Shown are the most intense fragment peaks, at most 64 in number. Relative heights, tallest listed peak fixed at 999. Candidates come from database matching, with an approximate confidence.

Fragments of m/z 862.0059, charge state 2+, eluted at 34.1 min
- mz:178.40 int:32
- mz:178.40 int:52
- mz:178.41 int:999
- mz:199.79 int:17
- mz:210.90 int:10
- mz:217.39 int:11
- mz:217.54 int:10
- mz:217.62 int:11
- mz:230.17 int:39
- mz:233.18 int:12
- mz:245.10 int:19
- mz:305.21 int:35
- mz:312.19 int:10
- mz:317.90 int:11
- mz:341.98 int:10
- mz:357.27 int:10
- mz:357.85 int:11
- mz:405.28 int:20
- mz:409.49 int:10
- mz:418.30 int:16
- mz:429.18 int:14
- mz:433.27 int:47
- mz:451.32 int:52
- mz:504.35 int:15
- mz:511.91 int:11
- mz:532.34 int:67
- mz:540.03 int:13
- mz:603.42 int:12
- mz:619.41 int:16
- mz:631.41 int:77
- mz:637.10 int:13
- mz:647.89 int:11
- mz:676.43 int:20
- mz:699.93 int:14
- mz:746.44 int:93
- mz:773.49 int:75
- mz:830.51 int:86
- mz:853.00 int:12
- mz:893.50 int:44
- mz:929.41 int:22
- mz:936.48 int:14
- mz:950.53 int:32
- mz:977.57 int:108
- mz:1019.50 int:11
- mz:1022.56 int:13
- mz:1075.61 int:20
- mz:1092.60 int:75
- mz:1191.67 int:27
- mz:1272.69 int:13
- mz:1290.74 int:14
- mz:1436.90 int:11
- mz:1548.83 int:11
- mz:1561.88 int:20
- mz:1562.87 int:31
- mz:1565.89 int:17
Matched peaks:
451.32  y1
619.41  y3
676.43  y4
773.49  y5
830.51  y6
977.57  y7
1092.60  y8
1191.67  y9
1290.74  y10
433.27  b1
532.34  b2
631.41  b3
746.44  b4
893.50  b5
950.53  b6
1272.69  b10
405.28  a1
504.35  a2
603.42  a3
853.00  prec-H2O++
305.21  tag ion
Possible identities:
  (+304.21)-QVVN(+0.98)FGPGPAK(+304.21) 99%
PTMs: a TMTpro tag on the N-terminus, deamidation on N4 and a TMTpro tag on K11
Molecular formula: C67[13C]14H129N15[15N]4O21
Precursor error: +0.6 ppm
Share of listed intensity explained: 38%
Bonds covered: 9 of 10
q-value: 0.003
Protein: Phosphoserine aminotransferase (PSAT1, Q9Y617)
Observed mass: 1721.997 Da
Order not shown by the fragments: P9-A10

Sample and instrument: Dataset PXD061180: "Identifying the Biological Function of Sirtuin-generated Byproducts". Sample: Homo sapiens. Conditions of this sample: strain: HCT116; material: cell lysate; extract: soluble fraction after 48-58 °C heat gradient; multiplexed treatments: water control, O-acetyl-ADP-ribose, ADP-ribose, nicotinamide, NAD, AMP (1 mM each). Proteins were proteolysed with trypsin. Precursors were fragmented using HCD; instrument: Orbitrap Fusion Lumos.